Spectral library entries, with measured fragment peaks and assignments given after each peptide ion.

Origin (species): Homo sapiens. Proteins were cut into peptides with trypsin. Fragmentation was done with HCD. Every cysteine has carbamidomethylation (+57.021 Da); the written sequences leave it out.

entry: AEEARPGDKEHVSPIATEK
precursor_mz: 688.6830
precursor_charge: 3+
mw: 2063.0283
data:
- m_z: 745.409
  I: 100
  assignment: "y7"
- m_z: 610.786
  I: 83
  assignment: "b11^2"
- m_z: 596.788
  I: 73
- m_z: 826.367
  I: 71
  assignment: "b8"
- m_z: 726.388
  I: 67
- m_z: 147.113
  I: 65
  assignment: "y1"
- m_z: 660.320
  I: 54
  assignment: "b12^2"
- m_z: 658.377
  I: 49
  assignment: "y6"
- m_z: 129.102
  I: 49
  assignment: "y1-H2O"
- m_z: 377.203
  I: 48
  assignment: "y3"
- m_z: 646.322
  I: 47
- m_z: 557.268
  I: 45
  assignment: "b5"
- m_z: 258.145
  I: 42
  assignment: "y2-H2O"
- m_z: 703.834
  I: 39
  assignment: "b13^2"
- m_z: 363.698
  I: 38
- m_z: 173.092
  I: 38
  assignment: "a2"
- m_z: 130.086
  I: 36
  assignment: "y1-NH3"
- m_z: 844.485
  I: 35
- m_z: 491.271
  I: 35
  assignment: "y9^2"
- m_z: 448.239
  I: 35
  assignment: "y4"
- m_z: 635.312
  I: 34
- m_z: 110.071
  I: 34
  assignment: "Imm-H"
- m_z: 808.905
  I: 33
  assignment: "b15^2"
- m_z: 903.937
  I: 33
- m_z: 1083.507
  I: 28
  assignment: "b10"
- m_z: 844.414
  I: 27
- m_z: 903.433
  I: 25
- m_z: 276.155
  I: 25
  assignment: "y2"
- m_z: 201.087
  I: 25
  assignment: "b2"
- m_z: 329.194
  I: 24
- m_z: 885.943
  I: 23
  assignment: "b17-H2O^2"
- m_z: 284.136
  I: 22
- m_z: 754.390
  I: 21
  assignment: "y14^2"
- m_z: 645.370
  I: 20
- m_z: 954.460
  I: 20
  assignment: "b9"
- m_z: 175.119
  I: 20
- m_z: 533.252
  I: 19
  assignment: "b10-H2O^2"
- m_z: 240.134
  I: 18
- m_z: 634.978
  I: 18
- m_z: 671.345
  I: 17
- m_z: 794.909
  I: 17
- m_z: 959.468
  I: 17
  assignment: "b18^2"
- m_z: 542.257
  I: 17
  assignment: "b10^2"
- m_z: 683.015
  I: 16
- m_z: 894.939
  I: 16
  assignment: "b17^2"
- m_z: 845.475
  I: 16
- m_z: 189.087
  I: 15
- m_z: 1065.498
  I: 15
  assignment: "b10-H2O"
- m_z: 752.356
  I: 15
  assignment: "b14^2"
- m_z: 155.082
  I: 15
  assignment: "PG internal"
- m_z: 733.355
  I: 15
- m_z: 602.960
  I: 14
- m_z: 267.110
  I: 14
  assignment: "EH internal"
- m_z: 369.212
  I: 14
  assignment: "SPIA internal"
- m_z: 578.977
  I: 14
  assignment: "y16^3"
- m_z: 209.140
  I: 14
  assignment: "HV-CO internal"
- m_z: 818.400
  I: 13
- m_z: 997.497
  I: 13
- m_z: 345.214
  I: 12
- m_z: 981.531
  I: 12
  assignment: "y9"
- m_z: 619.839
  I: 12
  assignment: "y11^2"
- m_z: 156.077
  I: 12
- m_z: 282.182
  I: 12
  assignment: "PIA internal"
- m_z: 237.135
  I: 12
  assignment: "HV internal"
Est. probability: 99%

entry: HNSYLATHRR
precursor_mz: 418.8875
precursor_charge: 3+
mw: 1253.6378
data:
- m_z: 110.072
  I: 100
  assignment: "Imm-H"
- m_z: 559.297
  I: 95
  assignment: "y9^2"
- m_z: 502.276
  I: 37
  assignment: "y8^2"
- m_z: 413.212
  I: 17
  assignment: "precursor-NH3^3"
- m_z: 175.119
  I: 17
  assignment: "y1"
- m_z: 550.786
  I: 15
  assignment: "y9-NH3^2"
- m_z: 252.109
  I: 12
  assignment: "b2"
- m_z: 564.782
  I: 11
- m_z: 298.201
  I: 10
- m_z: 149.024
  I: 9
- m_z: 412.883
  I: 8
  assignment: "precursor-H2O^3"
- m_z: 207.088
  I: 8
- m_z: 550.293
  I: 6
  assignment: "y9-H2O^2"
- m_z: 235.083
  I: 5
  assignment: "b2-NH3"
- m_z: 623.340
  I: 5
  assignment: "y5-NH3"
- m_z: 407.209
  I: 5
- m_z: 148.097
  I: 4
- m_z: 540.770
  I: 4
  assignment: "b9^2"
- m_z: 552.302
  I: 4
  assignment: "y4-NH3"
- m_z: 736.424
  I: 3
  assignment: "y6-NH3"
- m_z: 542.274
  I: 3
- m_z: 502.206
  I: 3
  assignment: "b4"
- m_z: 493.764
  I: 3
  assignment: "y8-NH3^2"
- m_z: 136.076
  I: 3
  assignment: "Imm-Y"
- m_z: 234.643
  I: 3
  assignment: "y3^2"
- m_z: 615.289
  I: 3
  assignment: "b5"
- m_z: 138.067
  I: 3
- m_z: 458.761
  I: 3
  assignment: "y7^2"
- m_z: 112.087
  I: 3
  assignment: "Imm-R-NH3"
- m_z: 943.471
  I: 3
- m_z: 537.286
  I: 2
- m_z: 549.776
  I: 2
- m_z: 493.272
  I: 2
  assignment: "y8-H2O^2"
- m_z: 404.210
  I: 2
- m_z: 365.146
  I: 2
  assignment: "NSY internal"
- m_z: 202.083
  I: 2
  assignment: "NS internal"
- m_z: 640.364
  I: 2
  assignment: "y5"
- m_z: 377.228
  I: 2
  assignment: "y6^2"
- m_z: 223.108
  I: 2
  assignment: "SY-CO internal"
- m_z: 251.103
  I: 1
  assignment: "SY internal"
- m_z: 753.447
  I: 1
  assignment: "y6"
- m_z: 339.141
  I: 1
  assignment: "b3"
- m_z: 224.115
  I: 1
  assignment: "a2"
- m_z: 899.481
  I: 1
  assignment: "y7-NH3"
Est. probability: 99%